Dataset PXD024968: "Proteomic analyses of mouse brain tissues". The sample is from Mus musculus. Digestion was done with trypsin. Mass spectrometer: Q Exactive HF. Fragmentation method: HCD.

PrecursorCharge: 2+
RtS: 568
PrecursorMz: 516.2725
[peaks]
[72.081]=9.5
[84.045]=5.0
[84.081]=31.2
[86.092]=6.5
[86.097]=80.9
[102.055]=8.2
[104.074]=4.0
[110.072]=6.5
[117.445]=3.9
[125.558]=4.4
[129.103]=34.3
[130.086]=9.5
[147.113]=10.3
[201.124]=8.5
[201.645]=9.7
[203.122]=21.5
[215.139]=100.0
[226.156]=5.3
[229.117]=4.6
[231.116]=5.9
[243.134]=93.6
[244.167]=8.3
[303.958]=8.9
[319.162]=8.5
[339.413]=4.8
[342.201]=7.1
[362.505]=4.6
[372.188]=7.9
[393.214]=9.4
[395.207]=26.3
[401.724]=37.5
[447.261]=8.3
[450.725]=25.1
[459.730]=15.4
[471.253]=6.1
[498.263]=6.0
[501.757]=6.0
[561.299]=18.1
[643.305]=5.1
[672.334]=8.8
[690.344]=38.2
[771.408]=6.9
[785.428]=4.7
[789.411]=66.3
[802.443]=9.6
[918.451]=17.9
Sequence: LEVENKGDK [confident, 99%]
Modified residues: none
Formula: C43H74N12O17
Calculated monoisotopic mass: 1030.5295 Da
Cleavages seen: 7 of 8
From protein: Myomesin-1 (Myom1, Q62234)
Residues: 1166-1174
Organism: Mus musculus
Measured neutral mass: 1030.530 Da
Order not shown by the fragments: G7-D8
Interpreted peaks: 72.081 (imm V) | 84.045 (imm E-H2O) | 84.081 (imm K-NH3) | 86.097 (imm L/I) | 102.055 (imm E) | 129.103 (y1-H2O+) | 130.086 (y1-NH3+) | 147.113 (y1+) | 201.124 (internal EV-CO) | 215.139 (a2+) | 229.117 (internal EV) | 243.134 (b2+) | 319.162 (y3+) | 342.201 (b3+) | 372.188 (internal ENK) | 395.207 (y7++) | 447.261 (y4+) | 450.725 (y8-H2O++) | 459.730 (y8++) | 471.253 (internal VENK) | 561.299 (y5+) | 672.334 (y6-H2O+) | 690.344 (y6+) | 771.408 (y7-H2O+) | 789.411 (y7+) | 918.451 (y8+)